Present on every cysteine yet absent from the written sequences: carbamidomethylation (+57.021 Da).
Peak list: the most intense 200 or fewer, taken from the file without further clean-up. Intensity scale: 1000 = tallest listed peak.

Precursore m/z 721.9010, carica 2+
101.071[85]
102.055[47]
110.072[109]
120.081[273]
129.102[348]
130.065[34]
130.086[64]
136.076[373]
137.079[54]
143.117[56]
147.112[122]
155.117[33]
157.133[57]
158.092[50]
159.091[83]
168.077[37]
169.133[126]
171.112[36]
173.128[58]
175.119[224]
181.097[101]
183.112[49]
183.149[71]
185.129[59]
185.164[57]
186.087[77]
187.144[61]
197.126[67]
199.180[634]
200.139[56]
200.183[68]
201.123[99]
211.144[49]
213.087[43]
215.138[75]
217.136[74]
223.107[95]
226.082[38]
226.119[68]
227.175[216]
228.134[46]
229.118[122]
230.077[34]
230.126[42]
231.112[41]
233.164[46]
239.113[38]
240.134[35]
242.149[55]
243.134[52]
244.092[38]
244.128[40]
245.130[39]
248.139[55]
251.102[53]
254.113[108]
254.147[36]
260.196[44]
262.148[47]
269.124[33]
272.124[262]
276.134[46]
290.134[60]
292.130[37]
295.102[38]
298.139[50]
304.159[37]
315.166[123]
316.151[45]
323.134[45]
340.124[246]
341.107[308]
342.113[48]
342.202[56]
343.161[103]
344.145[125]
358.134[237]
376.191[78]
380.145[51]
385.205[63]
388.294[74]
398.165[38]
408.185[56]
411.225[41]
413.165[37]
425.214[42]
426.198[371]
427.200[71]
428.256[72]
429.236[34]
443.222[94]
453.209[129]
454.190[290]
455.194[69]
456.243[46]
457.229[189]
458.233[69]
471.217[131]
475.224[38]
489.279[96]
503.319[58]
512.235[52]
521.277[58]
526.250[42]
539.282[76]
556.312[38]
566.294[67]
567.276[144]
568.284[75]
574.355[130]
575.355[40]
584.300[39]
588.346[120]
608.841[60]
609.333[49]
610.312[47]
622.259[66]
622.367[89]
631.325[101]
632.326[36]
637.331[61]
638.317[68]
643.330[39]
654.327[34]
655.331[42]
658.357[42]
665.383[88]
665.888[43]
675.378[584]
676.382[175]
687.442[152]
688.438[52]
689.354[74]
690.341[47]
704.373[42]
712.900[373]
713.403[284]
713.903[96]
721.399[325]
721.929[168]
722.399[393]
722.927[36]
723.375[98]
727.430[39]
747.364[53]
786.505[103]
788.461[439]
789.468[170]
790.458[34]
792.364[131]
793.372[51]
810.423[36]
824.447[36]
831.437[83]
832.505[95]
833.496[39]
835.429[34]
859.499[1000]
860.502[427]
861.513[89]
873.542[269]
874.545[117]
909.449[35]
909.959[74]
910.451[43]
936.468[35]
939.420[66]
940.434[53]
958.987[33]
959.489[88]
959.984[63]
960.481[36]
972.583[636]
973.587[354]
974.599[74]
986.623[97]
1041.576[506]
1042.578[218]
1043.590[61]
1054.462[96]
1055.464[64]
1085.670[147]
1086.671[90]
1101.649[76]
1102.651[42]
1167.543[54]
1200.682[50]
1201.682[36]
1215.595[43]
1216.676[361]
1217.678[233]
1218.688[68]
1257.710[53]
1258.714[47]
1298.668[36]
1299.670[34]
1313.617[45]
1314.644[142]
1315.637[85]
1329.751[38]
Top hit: QGGDIIAISVLNSR
P(correct): 99%
Other candidates: n/a
PTMs: none
Elemental formula: C61H107N19O21
Calculated monoisotopic mass: 1441.7889 Da
Precursor mass error: -1.0 ppm
Matched intensity: 39%
Bond coverage: 12 of 13
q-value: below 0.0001
Protein match: Fumarylacetoacetase-like C-terminal domain-containing protein (A0A7M7LK11)
Position in protein: 60-73
Neutral mass: 1441.787 Da
Residues the ladder does not order: Q1-G2
Labelled peaks: 101.071 -> a1 | 158.092 -> a2 | 168.077 -> b2-H2O | 175.119 -> y1 | 186.087 -> b2 | 226.082 -> b3-NH3 | 230.077 -> int(GGD) | 262.148 -> y2 | 315.166 -> int(LNS) | 340.124 -> b4-H2O | 341.107 -> b4-NH3 | 342.113 -> b4-NH3+i | 342.202 -> int(DII) | 343.161 -> int(GGDI) | 358.134 -> b4 | 376.191 -> y3 | 443.222 -> a5 | 453.209 -> b5-H2O | 454.190 -> b5-NH3 | 455.194 -> b5-NH3+i | 471.217 -> b5 | 489.279 -> y4 | 556.312 -> a6 | 566.294 -> b6-H2O | 567.276 -> b6-NH3 | 568.284 -> b6-NH3+i | 584.300 -> b6 | 588.346 -> y5 | 637.331 -> b7-H2O | 638.317 -> b7-NH3 | 655.331 -> b7 | 658.357 -> y6-NH3 | 675.378 -> y6 | 676.382 -> y6+i | 712.900 -> precursor-H2O^2 | 713.403 -> precursor-H2O^2+i | 713.903 -> precursor-H2O^2+2i | 788.461 -> y7 | 789.468 -> y7+i | 859.499 -> y8 | 860.502 -> y8+i | 861.513 -> y8+2i | 972.583 -> y9 | 973.587 -> y9+i | 974.599 -> y9+2i | 1085.670 -> y10 | 1086.671 -> y10+i | 1200.682 -> y11 | 1201.682 -> y11+i | 1257.710 -> y12 | 1258.714 -> y12+i
Apparently also in the isolation window: QFIDFGLSACER, charge 2, m/z 721.84; its peaks: 276.134 -> b2 | 304.159 -> y2 | 622.259 -> y5 | 792.364 -> y7 | 1054.462 -> y9 | 1167.543 -> y10

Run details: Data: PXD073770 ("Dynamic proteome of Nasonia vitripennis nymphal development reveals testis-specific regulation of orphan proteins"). The material is from Nasonia vitripennis. Protease for the digest: trypsin. Analysis was carried out on Q Exactive HF.